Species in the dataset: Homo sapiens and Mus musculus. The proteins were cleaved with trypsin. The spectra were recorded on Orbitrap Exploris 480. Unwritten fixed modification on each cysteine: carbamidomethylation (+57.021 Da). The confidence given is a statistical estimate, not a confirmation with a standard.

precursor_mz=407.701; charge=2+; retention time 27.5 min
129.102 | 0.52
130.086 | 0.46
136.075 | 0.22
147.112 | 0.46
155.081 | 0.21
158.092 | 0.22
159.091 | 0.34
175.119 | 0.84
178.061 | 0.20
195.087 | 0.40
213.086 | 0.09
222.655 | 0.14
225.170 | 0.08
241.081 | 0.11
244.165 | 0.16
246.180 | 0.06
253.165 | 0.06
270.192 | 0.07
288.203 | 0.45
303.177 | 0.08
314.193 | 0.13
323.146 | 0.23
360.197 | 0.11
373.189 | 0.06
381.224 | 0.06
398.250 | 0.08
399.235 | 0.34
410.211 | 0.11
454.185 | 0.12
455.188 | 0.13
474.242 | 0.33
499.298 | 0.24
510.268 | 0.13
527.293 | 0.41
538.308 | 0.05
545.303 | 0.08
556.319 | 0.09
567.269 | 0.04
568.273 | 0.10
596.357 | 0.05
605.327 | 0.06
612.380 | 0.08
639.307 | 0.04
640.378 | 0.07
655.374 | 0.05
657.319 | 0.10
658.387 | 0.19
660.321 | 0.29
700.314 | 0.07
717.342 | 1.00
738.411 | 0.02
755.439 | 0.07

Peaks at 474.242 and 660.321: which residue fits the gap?
The spacing of 186.079 matches tryptophan (W), whose residue mass is 186.079.

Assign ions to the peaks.
ion	m/z
b2	155.081
y1-NH3	158.092
immonium W	159.091
y1	175.119
y2	303.177
b3-H2O	323.146
y3	360.197
y4	474.242
y5	660.321
y6-NH3	700.314
y6	717.342

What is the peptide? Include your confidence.
PGWNGQR
Posterior probability: 0.99

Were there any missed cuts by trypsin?
None were missed.

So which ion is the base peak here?
The peak at m/z 717.342 is the ion y6, which here means the last 6 residues (GWNGQR), charge 1+.

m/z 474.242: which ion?
Peak m/z 474.242 -> y4: the last 4 residues (NGQR), charge 1+.

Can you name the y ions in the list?
y1, y2, y3, y4, y5 and y6.